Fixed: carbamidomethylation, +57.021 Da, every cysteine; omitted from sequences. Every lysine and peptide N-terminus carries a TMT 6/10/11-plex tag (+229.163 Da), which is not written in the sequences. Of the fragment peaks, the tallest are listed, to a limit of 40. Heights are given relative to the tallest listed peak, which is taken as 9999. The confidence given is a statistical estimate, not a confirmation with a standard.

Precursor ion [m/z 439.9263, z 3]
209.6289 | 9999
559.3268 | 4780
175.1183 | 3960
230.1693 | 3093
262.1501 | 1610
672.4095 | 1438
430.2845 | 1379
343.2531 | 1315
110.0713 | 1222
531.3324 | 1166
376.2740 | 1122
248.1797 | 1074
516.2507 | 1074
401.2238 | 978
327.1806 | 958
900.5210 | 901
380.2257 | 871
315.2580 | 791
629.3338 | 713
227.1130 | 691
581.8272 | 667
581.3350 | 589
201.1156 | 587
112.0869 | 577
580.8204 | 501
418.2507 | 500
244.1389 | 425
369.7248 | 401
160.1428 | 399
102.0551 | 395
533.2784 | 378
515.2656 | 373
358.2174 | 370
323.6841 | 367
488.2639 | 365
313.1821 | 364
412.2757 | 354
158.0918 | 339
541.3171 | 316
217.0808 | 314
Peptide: ISEIIDSRR
Probability: 0.99
Competing matches: none close
Modified residues: only the fixed ones
Formula: C53[13C]4H101N16[15N]O18
Calculated monoisotopic mass: 1316.7615 Da
Intensity explained: 79%
Bond coverage: 7 of 8
Protein match: Phosphatidylinositol 3-kinase regulatory subunit alpha (Pik3r1, P26450)
Protein's organism: Mus musculus
Explained peaks:
y3^2+	209.6289
b3	559.3268
y1	175.1183
whole tag	230.1693
b4	672.4095
b2	430.2845
b1	343.2531
a3	531.3324
y4-NH3	516.2507
y3-NH3	401.2238
b6	900.5210
y6^2+	380.2257
a1	315.2580
y5-NH3	629.3338
y3-NH3^2+	201.1156
imm R-NH3	112.0869
y3	418.2507
SR internal	244.1389
imm E	102.0551
y4	533.2784
y4-H2O	515.2656
y5^2+	323.6841
y8^2+	488.2639
b2-H2O	412.2757
y1-NH3	158.0918
b3-H2O	541.3171
SE internal	217.0808

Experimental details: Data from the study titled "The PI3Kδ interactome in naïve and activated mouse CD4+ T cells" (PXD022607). The sample originates from Mus musculus. Streptavidin pull-down of p110δ-AviTag or control from lysates; in-gel trypsin digestion; TMT10plex labelling; high-pH reversed-phase fractionation; nLC-MS/MS on Q Exactive Plus with HCD. Recorded for this sample: material: CD4+ T cell blasts; extract: streptavidin affinity purification; mixed: p110δ-AviTag vs control pull-down, unstimulated vs TCR-stimulated. Digestion of the proteins employed trypsin. Instrument: Q Exactive Plus (fragmentation by HCD).